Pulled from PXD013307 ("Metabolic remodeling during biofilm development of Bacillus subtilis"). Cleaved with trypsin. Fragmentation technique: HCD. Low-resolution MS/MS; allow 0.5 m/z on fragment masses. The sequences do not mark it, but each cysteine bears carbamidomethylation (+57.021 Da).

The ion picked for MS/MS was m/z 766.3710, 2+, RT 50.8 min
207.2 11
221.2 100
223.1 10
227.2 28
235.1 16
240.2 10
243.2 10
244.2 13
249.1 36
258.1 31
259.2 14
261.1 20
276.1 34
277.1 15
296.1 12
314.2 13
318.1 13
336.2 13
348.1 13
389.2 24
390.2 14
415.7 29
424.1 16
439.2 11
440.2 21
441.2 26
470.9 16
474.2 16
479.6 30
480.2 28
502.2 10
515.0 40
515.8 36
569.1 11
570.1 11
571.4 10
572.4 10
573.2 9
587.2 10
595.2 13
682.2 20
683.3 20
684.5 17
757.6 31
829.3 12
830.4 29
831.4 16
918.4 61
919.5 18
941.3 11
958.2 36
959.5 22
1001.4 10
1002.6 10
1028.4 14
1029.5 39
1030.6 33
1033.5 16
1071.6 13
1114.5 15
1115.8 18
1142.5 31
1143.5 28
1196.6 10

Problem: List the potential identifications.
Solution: TFSYDPLLDEGFK - 0.99

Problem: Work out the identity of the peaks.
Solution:
480.2  y4
595.2  y5
918.4  y8
1033.5  y9
1196.6  y10
249.1  b2
336.2  b3
276.1  y2-H2O
318.1  b3-H2O
221.2  a2
757.6  precursor-H2O++